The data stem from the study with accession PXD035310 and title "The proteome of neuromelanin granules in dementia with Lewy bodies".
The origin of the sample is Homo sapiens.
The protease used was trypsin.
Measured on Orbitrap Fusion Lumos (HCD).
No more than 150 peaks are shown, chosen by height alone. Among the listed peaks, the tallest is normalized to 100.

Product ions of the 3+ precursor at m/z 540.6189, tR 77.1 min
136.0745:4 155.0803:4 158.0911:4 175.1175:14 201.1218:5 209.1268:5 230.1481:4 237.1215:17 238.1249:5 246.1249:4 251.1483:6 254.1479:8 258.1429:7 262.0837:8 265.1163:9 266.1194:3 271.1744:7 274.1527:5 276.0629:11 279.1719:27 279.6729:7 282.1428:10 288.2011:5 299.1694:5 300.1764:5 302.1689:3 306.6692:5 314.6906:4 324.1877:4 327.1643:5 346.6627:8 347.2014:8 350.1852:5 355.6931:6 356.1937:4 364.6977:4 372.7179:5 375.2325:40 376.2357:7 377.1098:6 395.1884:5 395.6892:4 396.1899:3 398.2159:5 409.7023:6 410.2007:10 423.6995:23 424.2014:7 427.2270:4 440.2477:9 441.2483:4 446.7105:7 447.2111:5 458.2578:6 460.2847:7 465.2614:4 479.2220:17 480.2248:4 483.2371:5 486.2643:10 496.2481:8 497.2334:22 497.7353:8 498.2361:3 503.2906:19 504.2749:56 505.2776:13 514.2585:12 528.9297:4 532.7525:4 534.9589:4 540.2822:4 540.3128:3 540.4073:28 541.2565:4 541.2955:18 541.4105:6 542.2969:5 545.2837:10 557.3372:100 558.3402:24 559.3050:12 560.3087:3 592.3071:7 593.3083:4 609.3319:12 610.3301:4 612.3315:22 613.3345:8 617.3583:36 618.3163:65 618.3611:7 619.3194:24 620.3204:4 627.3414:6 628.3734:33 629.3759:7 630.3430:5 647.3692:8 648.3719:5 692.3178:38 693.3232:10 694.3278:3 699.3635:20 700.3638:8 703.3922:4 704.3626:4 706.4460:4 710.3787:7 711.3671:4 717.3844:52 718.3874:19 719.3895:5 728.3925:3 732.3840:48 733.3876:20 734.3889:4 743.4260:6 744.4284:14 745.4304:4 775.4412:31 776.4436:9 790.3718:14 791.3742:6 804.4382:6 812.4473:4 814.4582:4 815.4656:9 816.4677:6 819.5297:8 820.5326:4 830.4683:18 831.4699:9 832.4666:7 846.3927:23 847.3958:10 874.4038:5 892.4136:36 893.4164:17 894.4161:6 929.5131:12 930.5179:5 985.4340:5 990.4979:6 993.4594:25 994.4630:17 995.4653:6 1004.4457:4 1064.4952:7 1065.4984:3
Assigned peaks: y_1-NH3 (158.0911) | y_1 (175.1175) | a_2 (230.1481) | b_2 (258.1429) | y_2-NH3 (271.1744) | y_2 (288.2011) | int. TSL (302.1689) | b_3-H2O (327.1643) | y_3 (375.2325) | y_3 M+1 (376.2357) | b_4-H2O (440.2477) | b_4-H2O M+1 (441.2483) | b_4 (458.2578) | y_4-NH3 (486.2643) | y_4 (503.2906) | b_5 (559.3050) | b_5 M+1 (560.3087) | b_6-H2O (612.3315) | b_6-H2O M+1 (613.3345) | y_5 (618.3163) | y_5 M+1 (619.3194) | y_5 M+2 (620.3204) | b_6 (630.3430) | y_6 (717.3844) | y_6 M+1 (718.3874) | y_6 M+2 (719.3895) | b_7 (790.3718) | b_7 M+1 (791.3742) | y_7 (830.4683) | y_7 M+1 (831.4699) | y_7 M+2 (832.4666) | y_8 (990.4979)
Interpretation: [Carbamidomethyl]-VTSLTAC[Carbamidomethyl]LVDQSLR [leaning]